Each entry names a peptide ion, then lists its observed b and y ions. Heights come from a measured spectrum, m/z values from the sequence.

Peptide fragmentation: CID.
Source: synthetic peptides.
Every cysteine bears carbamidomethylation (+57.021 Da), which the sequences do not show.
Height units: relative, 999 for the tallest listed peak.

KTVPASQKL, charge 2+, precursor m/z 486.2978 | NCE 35
213.6392 20 b4^2
230.1499 50 b2
260.1969 100 y2
322.1923 30 y6^2
329.2183 370 b3
371.7265 40 y7^2
388.2554 40 y3
420.7505 150 b8^2
422.2504 20 y8^2
426.2711 20 b4
475.2875 80 y4
497.3082 30 b5
546.3246 40 y5
584.3402 60 b6
643.3774 999 y6
712.3988 240 b7
742.4457 240 y7
840.4938 110 b8
843.4935 569 y8

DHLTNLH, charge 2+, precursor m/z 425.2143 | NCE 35
156.0768 390 y1
253.0931 999 b2
269.1608 50 y2
347.6796 130 b6^2
366.1772 420 b3
367.7008 619 y6^2
383.2037 60 y3
467.2249 60 b4
484.2514 549 y4
581.2678 50 b5
597.3355 939 y5
694.3519 470 b6

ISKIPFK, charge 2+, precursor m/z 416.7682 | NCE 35
147.1128 90 y1
201.1234 250 b2
252.6627 20 y4^2
294.1812 60 y2
316.7101 360 y5^2
329.2183 150 b3
343.7154 20 b6^2
360.2262 519 y6^2
391.2340 659 y3
442.3024 310 b4
504.3181 529 y4
539.3552 30 b5
632.4130 809 y5
686.4236 210 b6
719.4450 999 y6

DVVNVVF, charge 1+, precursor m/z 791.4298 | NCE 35
314.1711 20 b3
428.2140 110 b4
478.2660 20 y4
527.2824 609 b5
577.3344 10 y5
626.3508 999 b6

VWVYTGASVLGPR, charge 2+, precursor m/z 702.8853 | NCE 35
272.1717 140 y2
286.1550 490 b2
329.1932 719 y3
385.2234 330 b3
429.2456 40 y9^2
442.2773 450 y4
510.7773 40 y10^2
541.3456 230 y5
548.2867 160 b4
560.3115 80 y11^2
628.3777 500 y6
649.3344 250 b5
653.3511 150 y12^2
756.4363 929 y8
777.3930 230 b7
857.4839 769 y9
864.4250 120 b8
963.4935 150 b9
1020.5472 999 y10
1076.5775 629 b10
1119.6157 869 y11
1133.5990 140 b11
1230.6517 40 b12

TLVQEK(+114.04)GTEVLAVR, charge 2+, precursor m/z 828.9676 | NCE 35
274.1874 70 y2
314.2074 40 b3
345.2245 230 y3
442.2660 40 b4
458.3085 300 y4
486.2614 10 b8^2
543.8170 40 y9^2
557.3770 250 y5
571.3086 80 b5
600.3170 20 b10^2
608.3382 40 y10^2
672.3675 140 y11^2
686.4196 180 y6
721.9017 709 y12^2
778.4437 50 y13^2
787.4672 190 y7
813.4465 200 b6
844.4887 999 y8
870.4680 30 b7
971.5156 60 b8
1086.6266 430 y9
1100.5582 80 b9
1199.6266 130 b10
1215.6692 370 y10
1312.7107 160 b11
1343.7278 150 y11
1383.7478 70 b12
1442.7961 30 y12
1482.8163 130 b13

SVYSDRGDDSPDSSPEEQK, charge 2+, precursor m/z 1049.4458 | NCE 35
404.2140 20 y3
630.3093 220 y5
708.3311 40 b6
717.3414 70 y6
765.3526 30 b7
773.8344 180 y14^2
783.3212 20 b15^2
804.3734 400 y7
831.3479 10 y15^2
874.8639 20 y16^2
880.3795 270 b8
912.3638 10 b17^2
919.4003 50 y8
956.3956 50 y17^2
976.3931 20 b18^2
995.4065 999 b9
1016.4531 150 y9
1082.4385 140 b10
1103.4851 649 y10
1179.4912 10 b11
1218.5121 180 y11
1294.5182 490 b12
1381.5503 90 b13
1390.5604 40 y13
1468.5823 220 b14
1546.6616 10 y14
1694.6776 70 b16
1823.7202 110 b17
1951.7788 20 b18

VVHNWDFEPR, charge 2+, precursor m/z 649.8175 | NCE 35
272.1717 190 y2
318.6663 20 b5^2
336.2030 90 b3
401.2143 30 y3
450.2459 50 b4
548.2827 180 y4
550.7490 999 y8^2
600.2833 110 y9^2
636.3253 70 b5
663.3097 80 y5
751.3522 120 b6
849.3890 160 y6
898.4206 30 b7
963.4319 260 y7
1027.4633 210 b8
1100.4908 60 y8

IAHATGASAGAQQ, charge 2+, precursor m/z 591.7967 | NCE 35
275.1350 150 y2
276.1505 10 b6^2
322.1874 40 b3
346.1721 60 y3
393.2245 50 b4
403.1936 150 y4
419.2143 90 b10^2
454.7329 180 b11^2
474.2307 190 y5
494.2722 100 b5
518.7621 320 b12^2
551.2936 60 b6
561.2627 260 y6
622.3307 320 b7
632.2998 20 y7
689.3213 90 y8
709.3628 210 b8
780.3999 220 b9
790.3690 50 y9
837.4213 190 b10
861.4061 40 y10
908.4584 679 b11
998.4650 20 y11
1036.5171 999 b12

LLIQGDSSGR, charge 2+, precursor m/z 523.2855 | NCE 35
175.1190 30 y1
227.1754 519 b2
232.1404 50 y2
261.1194 30 y5^2
319.1725 70 y3
340.2595 200 b3
353.6594 20 y7^2
406.2045 180 y4
410.2014 999 y8^2
466.7434 70 y9^2
468.3181 210 b4
578.2529 849 y6
640.3665 60 b6
706.3115 859 y7
727.3985 60 b7
814.4305 30 b8
819.3955 769 y8
871.4520 20 b9
932.4796 40 y9

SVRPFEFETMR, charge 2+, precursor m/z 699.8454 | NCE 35
306.1594 20 y2
343.2088 220 b3
407.2071 210 y3
496.7455 10 b8^2
528.7446 70 y8^2
536.2497 20 y4
547.2693 30 b9^2
587.3300 30 b5
606.7952 50 y9^2
656.3293 20 y10^2
683.3181 310 y5
716.3726 250 b6
812.3607 70 y6
863.4410 70 b7
959.4291 40 y7
992.4836 370 b8
1056.4819 999 y8
1093.5312 110 b9
1224.5718 150 b10